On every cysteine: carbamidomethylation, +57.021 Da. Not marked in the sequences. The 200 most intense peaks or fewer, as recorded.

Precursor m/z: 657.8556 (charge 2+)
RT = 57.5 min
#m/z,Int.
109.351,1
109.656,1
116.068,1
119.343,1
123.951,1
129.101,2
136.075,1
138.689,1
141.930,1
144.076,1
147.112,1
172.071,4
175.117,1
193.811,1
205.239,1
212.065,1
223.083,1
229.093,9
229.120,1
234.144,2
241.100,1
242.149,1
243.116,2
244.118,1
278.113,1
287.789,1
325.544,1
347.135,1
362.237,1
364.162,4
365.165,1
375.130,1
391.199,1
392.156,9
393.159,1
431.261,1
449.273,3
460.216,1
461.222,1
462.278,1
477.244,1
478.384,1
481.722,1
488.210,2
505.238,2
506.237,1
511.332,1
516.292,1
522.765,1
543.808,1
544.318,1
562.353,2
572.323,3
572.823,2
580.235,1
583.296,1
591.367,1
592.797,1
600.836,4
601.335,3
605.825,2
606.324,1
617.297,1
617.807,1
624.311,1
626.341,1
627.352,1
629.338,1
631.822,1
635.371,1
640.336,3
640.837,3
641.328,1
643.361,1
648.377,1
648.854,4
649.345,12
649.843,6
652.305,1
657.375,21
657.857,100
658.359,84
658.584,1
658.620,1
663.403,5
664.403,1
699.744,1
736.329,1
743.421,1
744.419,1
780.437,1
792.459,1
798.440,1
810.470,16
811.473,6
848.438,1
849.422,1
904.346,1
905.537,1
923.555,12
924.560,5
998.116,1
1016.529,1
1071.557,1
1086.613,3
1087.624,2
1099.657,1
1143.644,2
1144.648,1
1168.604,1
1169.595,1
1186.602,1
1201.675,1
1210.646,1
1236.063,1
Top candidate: NGGYIFTLSKSK (very strong, 99%)
Formula: C60H95N15O18
Mass error: -1.0 ppm
Matched intensity: 85%
Observed mass: 1313.697 Da
Order taken from the database: none
Interpreted peaks: 129.101 (y1-H2O), 136.075 (Imm-Y), 144.076 (a2), 147.112 (y1), 172.071 (b2), 212.065 (b3-NH3), 229.093 (b3), 234.144 (y2), 278.113 (internal GGY), 362.237 (y3), 364.162 (a4), 365.165 (a4 isotope), 375.130 (b4-NH3), 391.199 (internal GGYI), 392.156 (b4), 393.159 (b4 isotope), 431.261 (y4-H2O), 449.273 (y4), 462.278 (y8²⁺), 477.244 (a5), 488.210 (b5-NH3), 505.238 (b5), 506.237 (b5 isotope), 543.808 (y9²⁺), 562.353 (y5), 572.323 (y10²⁺), 572.823 (y10²⁺ isotope), 600.836 (y11²⁺), 601.335 (y11²⁺ isotope), 624.311 (a6), 648.854 (precursor-H2O²⁺), 649.345 (precursor-NH3²⁺), 649.843 (precursor-NH3²⁺ isotope), 652.305 (b6), 657.857 (precursor²⁺), 658.359 (precursor²⁺ isotope), 663.403 (y6), 664.403 (y6 isotope), 736.329 (b7-NH3), 792.459 (y7-H2O), 810.470 (y7), 811.473 (y7 isotope), 848.438 (b8-H2O), 849.422 (b8-NH3), 905.537 (y8-H2O), 923.555 (y8), 924.560 (y8 isotope), 1086.613 (y9), 1087.624 (y9 isotope), 1143.644 (y10), 1144.648 (y10 isotope), 1168.604 (b11)

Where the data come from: The sample: run type: standard. The technique used to fragment the peptides was HCD. These are synthetic peptides, not a digest.